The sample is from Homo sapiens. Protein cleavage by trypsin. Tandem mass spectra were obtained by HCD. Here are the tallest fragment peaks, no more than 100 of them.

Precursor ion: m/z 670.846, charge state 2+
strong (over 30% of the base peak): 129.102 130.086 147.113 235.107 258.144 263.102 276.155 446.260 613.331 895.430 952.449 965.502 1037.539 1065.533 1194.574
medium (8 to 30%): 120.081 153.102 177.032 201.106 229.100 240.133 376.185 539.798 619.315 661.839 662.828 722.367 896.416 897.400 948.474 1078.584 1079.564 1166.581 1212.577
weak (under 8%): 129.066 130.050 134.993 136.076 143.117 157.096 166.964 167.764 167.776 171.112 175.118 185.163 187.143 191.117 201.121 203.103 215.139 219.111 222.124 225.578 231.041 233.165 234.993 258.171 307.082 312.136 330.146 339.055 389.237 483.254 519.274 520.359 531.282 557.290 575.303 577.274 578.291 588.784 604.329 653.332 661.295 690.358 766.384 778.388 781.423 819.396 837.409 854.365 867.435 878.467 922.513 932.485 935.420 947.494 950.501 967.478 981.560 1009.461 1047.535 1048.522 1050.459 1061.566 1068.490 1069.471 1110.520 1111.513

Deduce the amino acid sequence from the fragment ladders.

The uncharged mass of the precursor at m/z 670.846 (2+) is 1339.677 Da.

y ions in order from the C-terminus, measured from water plus a proton (19.018):
y1 147.113: +128.095 = K
y2 276.155: +129.042 = E
y3 389.237: +113.082 = L/I
y4 446.260: +57.023 = G
y5 575.303: +129.043 = E
y6 722.367: +147.064 = F
y7 878.467: +156.100 = R
y8 965.502: +87.035 = S
y9 1078.584: +113.082 = L/I
From the end of the y ladder to the whole peptide (MH+): 262.10 = a gap (could be D + F, or M + M, in either order)

b ladder from the N-terminus, baseline proton = 1.007:
b2 263.102: +262.095 = a gap (could be D + F, or M + M, in either order)
b3 376.185: +113.083 = L/I
b5 619.315: +243.130 = a gap (could be D + K, or R + S, in either order)
b6 766.384: +147.069 = F
b7 895.430: +129.046 = E
b8 952.449: +57.019 = G
b9 1065.533: +113.084 = L/I
b10 1194.574: +129.041 = E
From the final b ion to the whole peptide (MH+ minus water): 128.10 = K

These steps get as far as <262.095>LSRFEGLEK, leaving the gaps open. L stands for leucine or isoleucine, which have the same mass.

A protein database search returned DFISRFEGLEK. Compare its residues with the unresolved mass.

262.095 Da is DF, whose residues add up to 262.095.
The peptide's calculated mass is 1339.677 Da.

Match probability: 0.99
Fragment ions: F immonium = 120.081, y1-H2O = 129.102, y1-NH3 = 130.086, GL-CO internal = 143.117, y1 = 147.113, GL internal = 171.112, IS internal = 201.121, a2 = 235.107, y2-H2O = 258.144, b2 = 263.102, y2 = 276.155, b3 = 376.185, y3 = 389.237, y4 = 446.260, y8++ = 483.254, y9-NH3++ = 531.282, y9++ = 539.798, y5-H2O = 557.290, y5 = 575.303, b10-H2O++ = 588.784, y10-H2O++ = 604.329, y10++ = 613.331, b5 = 619.315, prec-H2O++ = 661.839, y6 = 722.367, b6 = 766.384, a7 = 867.435, y7 = 878.467, b7 = 895.430, b8-NH3 = 935.420, y8-H2O = 947.494, y8-NH3 = 948.474, b8 = 952.449, y8 = 965.502, a9 = 1037.539, y9-NH3 = 1061.566, b9 = 1065.533, y9 = 1078.584, a10 = 1166.581, b10 = 1194.574